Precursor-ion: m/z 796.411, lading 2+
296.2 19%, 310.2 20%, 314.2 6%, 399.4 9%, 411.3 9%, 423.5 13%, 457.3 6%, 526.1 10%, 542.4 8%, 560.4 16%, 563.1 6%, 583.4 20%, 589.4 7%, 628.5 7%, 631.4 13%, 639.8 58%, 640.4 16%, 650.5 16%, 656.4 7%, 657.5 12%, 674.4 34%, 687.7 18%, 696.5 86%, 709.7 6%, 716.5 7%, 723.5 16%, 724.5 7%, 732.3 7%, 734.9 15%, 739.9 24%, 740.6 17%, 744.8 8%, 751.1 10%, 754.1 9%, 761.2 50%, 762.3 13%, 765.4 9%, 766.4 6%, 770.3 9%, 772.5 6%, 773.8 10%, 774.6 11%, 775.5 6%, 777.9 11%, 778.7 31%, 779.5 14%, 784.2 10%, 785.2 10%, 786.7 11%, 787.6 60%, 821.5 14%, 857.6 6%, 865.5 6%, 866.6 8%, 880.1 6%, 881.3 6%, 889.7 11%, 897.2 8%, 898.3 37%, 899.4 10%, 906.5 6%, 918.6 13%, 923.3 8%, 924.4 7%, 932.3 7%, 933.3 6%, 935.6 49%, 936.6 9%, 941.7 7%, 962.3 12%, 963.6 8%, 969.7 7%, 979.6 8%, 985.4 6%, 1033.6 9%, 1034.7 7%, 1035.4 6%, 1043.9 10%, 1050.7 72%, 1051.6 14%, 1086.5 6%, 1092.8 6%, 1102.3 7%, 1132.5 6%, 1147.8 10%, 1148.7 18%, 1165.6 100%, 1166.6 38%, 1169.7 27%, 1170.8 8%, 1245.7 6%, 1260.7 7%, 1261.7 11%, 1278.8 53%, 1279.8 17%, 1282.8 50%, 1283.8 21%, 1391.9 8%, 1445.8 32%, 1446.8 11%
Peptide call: LSILDDNFNHIYK (firm)
Modifications: none
Intensity explained: 61%
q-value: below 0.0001
From protein: Uncharacterized protein (NWMN_2405, A0A0H3KAI5)
Residues: 56-68
Species: Staphylococcus aureus
Neutral mass: 1590.807 Da
Residues whose order the peaks leave open: none
Explained peaks:
- 1165.6: y9
- 696.5: y11++
- 1050.7: y8
- 787.6: parent-H2O++
- 639.8: y10++
- 1278.8: y10
- 1282.8: b11
- 935.6: y7
- 1166.6: y9 M+1
- 674.4: y5
- 1445.8: b12
- 1169.7: b10
- 739.9: y12++
- 1283.8: b11 M+1
- 583.4: y9++
- 310.2: y2
- 296.2: b3-H2O
- 1279.8: y10 M+1
- 560.4: y4
- 723.5: b12++
- 1051.6: y8 M+1
- 821.5: y6
- 918.6: b8
- 423.5: y3
- 657.5: b6
- 1261.7: y10-NH3
- 1446.8: b12 M+1
- 526.1: y8++
- 1033.6: y8-NH3
- 411.3: y6++
- 399.4: a4
- 936.6: y7 M+1
- 542.4: b5
- 1170.8: b10 M+1
- 1391.9: y11
- 1034.7: y8-NH3 M+1
- 1260.7: y10-H2O
- 656.4: y5-H2O
- 314.2: b3

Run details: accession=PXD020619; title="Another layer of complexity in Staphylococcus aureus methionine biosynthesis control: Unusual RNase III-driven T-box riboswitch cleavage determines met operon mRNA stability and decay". The specimen is from Staphylococcus aureus subsp. aureus str. Newman. Glass-bead lysis, TCEP reduction, iodoacetamide alkylation, tryptic in-solution digest, C18 ZipTip desalting; nanoLC (20 cm C18, 180 min acetonitrile gradient) on Orbitrap Elite/Velos Pro, full scan at 60,000 resolution, top-20 CID MS/MS in ion trap. enzyme=trypsin. For these spectra the fragmentation method was CID. Low-resolution MS/MS; allow 0.5 m/z on fragment masses.